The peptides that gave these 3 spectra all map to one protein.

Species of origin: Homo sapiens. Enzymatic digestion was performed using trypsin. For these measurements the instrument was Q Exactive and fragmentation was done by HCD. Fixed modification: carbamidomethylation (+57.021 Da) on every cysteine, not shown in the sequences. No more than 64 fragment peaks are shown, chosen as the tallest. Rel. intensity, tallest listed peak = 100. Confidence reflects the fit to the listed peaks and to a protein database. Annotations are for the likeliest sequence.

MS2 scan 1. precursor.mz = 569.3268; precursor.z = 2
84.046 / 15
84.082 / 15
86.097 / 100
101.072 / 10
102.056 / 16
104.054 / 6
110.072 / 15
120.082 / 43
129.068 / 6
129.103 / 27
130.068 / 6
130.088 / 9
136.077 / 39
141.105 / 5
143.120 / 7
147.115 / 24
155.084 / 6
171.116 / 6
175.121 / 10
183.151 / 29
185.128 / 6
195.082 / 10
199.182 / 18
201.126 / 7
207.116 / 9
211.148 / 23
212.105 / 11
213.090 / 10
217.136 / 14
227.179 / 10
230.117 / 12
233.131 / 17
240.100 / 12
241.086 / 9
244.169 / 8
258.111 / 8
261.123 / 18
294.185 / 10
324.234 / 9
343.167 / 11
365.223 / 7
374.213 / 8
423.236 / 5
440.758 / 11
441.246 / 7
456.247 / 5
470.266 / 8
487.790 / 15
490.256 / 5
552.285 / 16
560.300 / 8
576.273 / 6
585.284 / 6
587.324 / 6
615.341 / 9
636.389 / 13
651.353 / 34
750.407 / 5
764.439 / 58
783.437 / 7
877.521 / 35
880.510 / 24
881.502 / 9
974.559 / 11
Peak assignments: 84.046 -> imm E-H2O, 86.097 -> imm L/I, 102.056 -> imm E, 120.082 -> imm F, 136.077 -> imm Y, 175.121 -> y1+, 183.151 -> int(PI-CO), 199.182 -> int(IL-CO), 211.148 -> int(PI), 227.179 -> int(IL), 233.131 -> a2+, 261.123 -> b2+, 324.234 -> int(PIL), 374.213 -> b3+, 423.236 -> y3+, 487.790 -> y8++, 552.285 -> y4+, 651.353 -> y5+, 764.439 -> y6+, 877.521 -> y7+, 974.559 -> y8+
Putative peptide: YPILVEFTR (very high)

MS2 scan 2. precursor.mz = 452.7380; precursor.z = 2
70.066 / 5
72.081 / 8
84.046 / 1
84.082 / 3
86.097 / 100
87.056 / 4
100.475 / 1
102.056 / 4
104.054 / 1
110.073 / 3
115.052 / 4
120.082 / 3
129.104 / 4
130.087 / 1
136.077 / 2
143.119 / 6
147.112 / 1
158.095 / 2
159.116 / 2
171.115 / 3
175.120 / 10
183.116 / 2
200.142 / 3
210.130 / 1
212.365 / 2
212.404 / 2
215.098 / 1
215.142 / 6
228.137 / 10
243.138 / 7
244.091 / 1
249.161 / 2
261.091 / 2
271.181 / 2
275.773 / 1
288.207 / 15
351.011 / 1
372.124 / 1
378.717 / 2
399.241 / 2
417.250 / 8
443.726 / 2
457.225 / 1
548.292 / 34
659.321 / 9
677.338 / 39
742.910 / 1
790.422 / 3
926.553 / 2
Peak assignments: 84.046 -> imm E-H2O, 86.097 -> imm L/I, 87.056 -> a2+, 102.056 -> imm E, 104.054 -> imm M, 115.052 -> b2+, 143.119 -> int(GL-CO), 158.095 -> y1-NH3+, 171.115 -> int(GL), 175.120 -> y1+, 200.142 -> a3+, 215.142 -> int(LE-CO), 228.137 -> b3+, 243.138 -> int(LE), 261.091 -> int(EM), 271.181 -> y2-NH3+, 288.207 -> y2+, 399.241 -> y3-H2O+, 417.250 -> y3+, 548.292 -> y4+, 659.321 -> y5-H2O+, 677.338 -> y5+, 790.422 -> y6+
Putative peptide: GGLEMELR (very high)

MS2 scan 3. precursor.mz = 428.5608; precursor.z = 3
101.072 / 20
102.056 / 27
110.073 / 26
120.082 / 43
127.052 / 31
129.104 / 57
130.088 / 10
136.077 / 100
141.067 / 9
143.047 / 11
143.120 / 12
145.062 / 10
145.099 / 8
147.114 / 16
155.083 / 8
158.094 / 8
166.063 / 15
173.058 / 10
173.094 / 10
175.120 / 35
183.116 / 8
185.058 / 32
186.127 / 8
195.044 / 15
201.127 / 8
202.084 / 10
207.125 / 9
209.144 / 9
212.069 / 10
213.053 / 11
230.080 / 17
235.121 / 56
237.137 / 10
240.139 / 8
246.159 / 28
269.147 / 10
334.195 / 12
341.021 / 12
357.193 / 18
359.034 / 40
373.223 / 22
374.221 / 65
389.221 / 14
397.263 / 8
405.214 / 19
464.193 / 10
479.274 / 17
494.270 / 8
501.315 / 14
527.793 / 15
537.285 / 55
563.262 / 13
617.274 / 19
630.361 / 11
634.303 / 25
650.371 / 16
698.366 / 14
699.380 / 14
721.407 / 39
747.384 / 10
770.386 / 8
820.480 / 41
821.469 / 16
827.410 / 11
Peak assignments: 101.072 -> imm Q, 110.073 -> imm H, 136.077 -> imm Y, 158.094 -> y1-NH3+, 175.120 -> y1+, 202.084 -> a2+, 207.125 -> int(PH-CO), 209.144 -> int(HV-CO), 212.069 -> b2-H2O+, 213.053 -> b2-NH3+, 230.080 -> b2+, 235.121 -> int(PH), 237.137 -> int(HV), 246.159 -> y2+, 269.147 -> y4++, 357.193 -> y3-NH3+, 374.221 -> y3+, 464.193 -> b4+, 479.274 -> y8++, 527.793 -> y9++, 537.285 -> y4+, 563.262 -> b5+, 617.274 -> b6-NH3+, 634.303 -> b6+, 650.371 -> y5+, 721.407 -> y6+, 747.384 -> b7+, 820.480 -> y7+
Putative peptide: DNPHVALYQAR (very high)

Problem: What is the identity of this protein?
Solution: Hypoxia up-regulated protein 1 (HYOU1, Q9Y4L1).

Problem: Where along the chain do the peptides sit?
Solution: DNPHVALYQAR (109-119), GGLEMELR (271-278), YPILVEFTR (443-451).

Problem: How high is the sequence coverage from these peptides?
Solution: Residue count: 28 covered of 999 total (3%).